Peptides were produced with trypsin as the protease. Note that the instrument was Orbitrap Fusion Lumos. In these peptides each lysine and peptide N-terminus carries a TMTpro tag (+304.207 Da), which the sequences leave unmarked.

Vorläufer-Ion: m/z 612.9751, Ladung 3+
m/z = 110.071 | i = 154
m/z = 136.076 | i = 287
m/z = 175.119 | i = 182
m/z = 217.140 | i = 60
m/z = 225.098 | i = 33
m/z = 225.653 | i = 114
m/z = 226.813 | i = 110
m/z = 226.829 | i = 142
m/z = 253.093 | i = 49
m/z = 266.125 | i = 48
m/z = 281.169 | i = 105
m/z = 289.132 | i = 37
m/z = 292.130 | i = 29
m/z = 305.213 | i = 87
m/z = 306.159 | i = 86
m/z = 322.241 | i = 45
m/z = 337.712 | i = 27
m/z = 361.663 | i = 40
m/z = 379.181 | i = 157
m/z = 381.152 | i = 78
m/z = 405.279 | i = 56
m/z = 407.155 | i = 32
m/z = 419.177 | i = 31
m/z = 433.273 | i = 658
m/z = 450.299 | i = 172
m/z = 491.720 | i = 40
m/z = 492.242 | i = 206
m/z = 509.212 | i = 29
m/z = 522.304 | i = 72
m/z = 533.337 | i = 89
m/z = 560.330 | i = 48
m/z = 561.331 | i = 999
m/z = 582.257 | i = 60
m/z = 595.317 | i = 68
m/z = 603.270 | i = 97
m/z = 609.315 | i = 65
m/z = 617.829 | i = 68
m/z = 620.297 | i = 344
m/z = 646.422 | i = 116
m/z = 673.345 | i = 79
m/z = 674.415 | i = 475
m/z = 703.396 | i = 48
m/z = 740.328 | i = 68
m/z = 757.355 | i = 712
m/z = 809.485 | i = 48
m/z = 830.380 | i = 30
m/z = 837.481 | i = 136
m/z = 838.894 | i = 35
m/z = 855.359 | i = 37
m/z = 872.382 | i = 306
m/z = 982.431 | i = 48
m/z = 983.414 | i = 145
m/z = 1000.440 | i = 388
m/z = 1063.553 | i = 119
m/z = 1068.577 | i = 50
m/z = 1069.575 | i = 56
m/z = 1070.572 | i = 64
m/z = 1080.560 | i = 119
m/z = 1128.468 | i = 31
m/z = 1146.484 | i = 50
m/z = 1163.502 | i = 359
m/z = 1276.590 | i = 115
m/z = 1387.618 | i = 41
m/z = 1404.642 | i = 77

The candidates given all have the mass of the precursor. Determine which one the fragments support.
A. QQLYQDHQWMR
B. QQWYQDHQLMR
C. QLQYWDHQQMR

Pick A, QQLYQDHQWMR.

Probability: 99%
Marked peaks:
- H immonium, 110.071
- Y immonium, 136.076
- y1, 175.119
- int DH-CO, 225.098
- int DH, 253.093
- int HQ, 266.125
- y2-NH3, 289.132
- int YQ, 292.130
- intact tag, 305.213
- y2, 306.159
- y5^2, 379.181
- int QDH, 381.152
- a1, 405.279
- int YQD, 407.155
- b1, 433.273
- y7-H2O^2, 491.720
- y3, 492.242
- int QDHQ, 509.212
- a2, 533.337
- b2, 561.331
- y8^2, 582.257
- y4-NH3, 603.270
- b7^2, 609.315
- y4, 620.297
- a3, 646.422
- b8^2, 673.345
- b3, 674.415
- y5-NH3, 740.328
- y5, 757.355
- a4, 809.485
- b4, 837.481
- y6-NH3, 855.359
- y6, 872.382
- y7-H2O, 982.431
- y7-NH3, 983.414
- y7, 1000.440
- b6, 1080.560
- y8-NH3, 1146.484
- y8, 1163.502
- y9, 1276.590
- y10-NH3, 1387.618
- y10, 1404.642